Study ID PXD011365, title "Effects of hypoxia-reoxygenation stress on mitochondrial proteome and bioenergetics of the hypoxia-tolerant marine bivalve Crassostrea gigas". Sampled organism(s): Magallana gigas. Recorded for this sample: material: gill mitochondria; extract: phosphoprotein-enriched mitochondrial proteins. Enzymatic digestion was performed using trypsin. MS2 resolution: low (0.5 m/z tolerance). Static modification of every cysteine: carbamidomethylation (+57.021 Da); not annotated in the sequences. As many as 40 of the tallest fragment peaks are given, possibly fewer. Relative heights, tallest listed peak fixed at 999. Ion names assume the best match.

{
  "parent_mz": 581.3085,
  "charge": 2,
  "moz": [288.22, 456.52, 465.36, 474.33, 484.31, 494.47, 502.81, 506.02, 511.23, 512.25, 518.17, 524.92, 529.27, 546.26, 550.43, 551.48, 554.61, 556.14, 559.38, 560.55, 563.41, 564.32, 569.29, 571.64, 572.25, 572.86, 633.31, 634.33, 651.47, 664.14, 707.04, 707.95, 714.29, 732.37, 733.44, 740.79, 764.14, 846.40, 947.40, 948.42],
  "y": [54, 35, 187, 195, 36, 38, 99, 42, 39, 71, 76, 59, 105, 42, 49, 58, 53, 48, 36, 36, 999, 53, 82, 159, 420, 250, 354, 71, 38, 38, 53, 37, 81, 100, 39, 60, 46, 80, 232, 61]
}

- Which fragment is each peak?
  - y4, 518.17
- y5, 633.31
- y6, 732.37
- y7, 846.40
- y8, 947.40
- y8 2+, 474.33
- y9 2+, 524.92
- b5, 529.27
- y6-H2O, 714.29
- y8-H2O 2+, 465.36
- b5-H2O, 511.23
- b5-NH3, 512.25
- parent-H2O 2+, 572.25
- y5 isotope, 634.33
- y6 isotope, 733.44
- y8 isotope, 948.42

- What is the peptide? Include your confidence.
  LTTNVDTELR
Certainty: very strong